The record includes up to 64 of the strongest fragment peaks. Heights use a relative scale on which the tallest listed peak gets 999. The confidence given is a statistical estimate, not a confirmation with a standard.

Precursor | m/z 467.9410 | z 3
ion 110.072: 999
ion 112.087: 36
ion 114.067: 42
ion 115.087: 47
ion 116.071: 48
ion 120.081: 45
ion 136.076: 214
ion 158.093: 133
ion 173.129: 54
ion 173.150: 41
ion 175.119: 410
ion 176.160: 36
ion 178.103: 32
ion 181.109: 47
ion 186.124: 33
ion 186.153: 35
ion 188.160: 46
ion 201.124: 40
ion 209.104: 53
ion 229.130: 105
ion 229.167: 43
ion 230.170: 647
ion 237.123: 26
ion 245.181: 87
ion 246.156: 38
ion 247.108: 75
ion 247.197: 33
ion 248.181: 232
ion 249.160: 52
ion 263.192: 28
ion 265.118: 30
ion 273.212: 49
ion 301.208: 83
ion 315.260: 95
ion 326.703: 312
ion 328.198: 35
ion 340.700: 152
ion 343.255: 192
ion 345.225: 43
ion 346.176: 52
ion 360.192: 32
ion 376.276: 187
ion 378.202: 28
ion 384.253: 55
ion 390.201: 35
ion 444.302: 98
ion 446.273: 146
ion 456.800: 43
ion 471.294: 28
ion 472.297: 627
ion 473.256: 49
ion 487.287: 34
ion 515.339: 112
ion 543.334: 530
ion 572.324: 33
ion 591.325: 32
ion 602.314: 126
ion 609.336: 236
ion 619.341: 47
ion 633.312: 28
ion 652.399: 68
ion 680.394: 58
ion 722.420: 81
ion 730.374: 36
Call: (+229.16)-LEAHLYTVAR 99%
Mods: a TMT 6/10/11-plex tag on the N-terminus | Elemental formula: C61[13C]4H105N16[15N]O17 | Monoisotopic mass: 1400.7979 Da | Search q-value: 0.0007 | Observed mass: 1400.801 Da | Order taken from the database: none
Assigned peaks: 175.119 [y1], 246.156 [y2], 345.225 [y3], 446.273 [y4], 609.336 [y5], 722.420 [y6], 343.255 [b1], 472.297 [b2], 543.334 [b3], 680.394 [b4], 340.700 [b4^2], 158.093 [y1-NH3], 229.130 [y2-NH3], 328.198 [y3-NH3], 591.325 [y5-H2O], 315.260 [a1], 444.302 [a2], 515.339 [a3], 652.399 [a4], 173.129 [internal TV-CO], 181.109 [internal AH-CO], 201.124 [internal TV], 209.104 [internal AH], 237.123 [internal YT-CO], 247.108 [internal YT-H2O], 265.118 [internal YT], 360.192 [internal LYT-H2O], 378.202 [internal LYT], 110.072 [immonium H], 112.087 [immonium R-NH3], 136.076 [immonium Y], 230.170 [tag ion]

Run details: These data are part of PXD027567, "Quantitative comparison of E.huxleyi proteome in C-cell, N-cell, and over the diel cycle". The biological material was derived from Emiliania huxleyi. Peptides were generated by digestion with trypsin. Precursors were fragmented using HCD; instrument: Q Exactive HF.